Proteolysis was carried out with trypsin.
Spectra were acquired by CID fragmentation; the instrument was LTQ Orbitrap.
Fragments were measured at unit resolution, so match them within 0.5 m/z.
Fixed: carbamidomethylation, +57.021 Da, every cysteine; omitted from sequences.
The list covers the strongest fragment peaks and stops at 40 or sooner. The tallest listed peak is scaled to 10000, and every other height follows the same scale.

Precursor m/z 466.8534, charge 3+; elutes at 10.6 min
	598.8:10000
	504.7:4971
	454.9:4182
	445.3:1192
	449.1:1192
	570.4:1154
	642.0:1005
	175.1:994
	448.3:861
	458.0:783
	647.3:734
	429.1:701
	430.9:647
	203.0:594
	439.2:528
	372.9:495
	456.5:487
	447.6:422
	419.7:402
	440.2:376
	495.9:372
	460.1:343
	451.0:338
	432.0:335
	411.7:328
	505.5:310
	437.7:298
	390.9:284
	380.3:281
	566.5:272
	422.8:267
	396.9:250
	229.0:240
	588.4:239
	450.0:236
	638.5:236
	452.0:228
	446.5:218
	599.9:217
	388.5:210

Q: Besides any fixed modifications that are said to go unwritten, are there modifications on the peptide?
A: Yes. Present: oxidation on M7 and oxidation on M9.

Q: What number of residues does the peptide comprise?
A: A total of 12 residues.

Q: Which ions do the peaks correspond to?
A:
- 598.8: y10++
- 504.7: y8++
- 570.4: y9++
- 642.0: y11++
- 175.1: y1+
- 203.0: b2+
- 411.7: y6++

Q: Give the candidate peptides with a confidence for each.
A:
1. DSGMSVM(ox)EM(ox)SHR (0.99)

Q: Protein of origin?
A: Phosphoserine aminotransferase (serC, A0A2T5IN74), residues 31 to 42.

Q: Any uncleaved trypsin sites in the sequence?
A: The peptide contains none.

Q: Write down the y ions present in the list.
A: y1, y6, y8, y9, y10 and y11.